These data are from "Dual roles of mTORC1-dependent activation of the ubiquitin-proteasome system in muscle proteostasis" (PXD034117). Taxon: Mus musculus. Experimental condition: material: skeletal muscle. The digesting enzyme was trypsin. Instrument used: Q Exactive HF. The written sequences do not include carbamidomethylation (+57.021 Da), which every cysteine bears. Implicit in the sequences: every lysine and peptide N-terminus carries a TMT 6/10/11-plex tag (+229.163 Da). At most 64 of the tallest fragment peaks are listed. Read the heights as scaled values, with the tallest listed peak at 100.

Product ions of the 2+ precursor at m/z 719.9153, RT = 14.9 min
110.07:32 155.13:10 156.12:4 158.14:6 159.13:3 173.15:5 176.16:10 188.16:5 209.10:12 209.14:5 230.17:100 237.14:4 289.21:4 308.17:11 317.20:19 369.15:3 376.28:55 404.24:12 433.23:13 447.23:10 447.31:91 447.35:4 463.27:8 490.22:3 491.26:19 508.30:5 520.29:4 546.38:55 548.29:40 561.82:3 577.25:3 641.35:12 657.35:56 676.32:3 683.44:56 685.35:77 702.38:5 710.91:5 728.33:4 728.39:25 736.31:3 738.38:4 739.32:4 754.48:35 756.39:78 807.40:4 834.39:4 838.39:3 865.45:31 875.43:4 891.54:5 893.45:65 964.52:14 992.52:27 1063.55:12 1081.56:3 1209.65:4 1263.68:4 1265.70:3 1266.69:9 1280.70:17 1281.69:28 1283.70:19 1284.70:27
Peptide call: SSSGHAHVAK (0.99)
Modifications: only the fixed ones; Chemical formula: C56[13C]8H105N17[15N]2O18; Theoretical neutral mass: 1437.8094 Da; Precursor mass error: +4.6 ppm; From protein: Aspartate-beta-hydroxylase (Asph, A2AL78); Location: 228-237; Observed mass: 1437.816 Da; Residues the ladder does not order: none
Fragment ions: 376.28 is y1 | 447.31 is y2 | 546.38 is y3 | 683.44 is y4 | 754.48 is y5 | 891.54 is y6 | 561.82 is y9 2+ | 317.20 is b1 | 404.24 is b2 | 491.26 is b3 | 548.29 is b4 | 685.35 is b5 | 756.39 is b6 | 893.45 is b7 | 447.23 is b7 2+ | 992.52 is b8 | 1063.55 is b9 | 738.38 is b6-H2O | 875.43 is b7-H2O | 289.21 is a1 | 463.27 is a3 | 520.29 is a4 | 657.35 is a5 | 728.39 is a6 | 865.45 is a7 | 964.52 is a8 | 710.91 is precursor-H2O 2+ | 209.10 is int(HA) | 209.14 is int(HV-CO) | 237.14 is int(HV) | 308.17 is int(AHV) | 369.15 is int(SSGH) | 110.07 is imm H | 230.17 is intact tag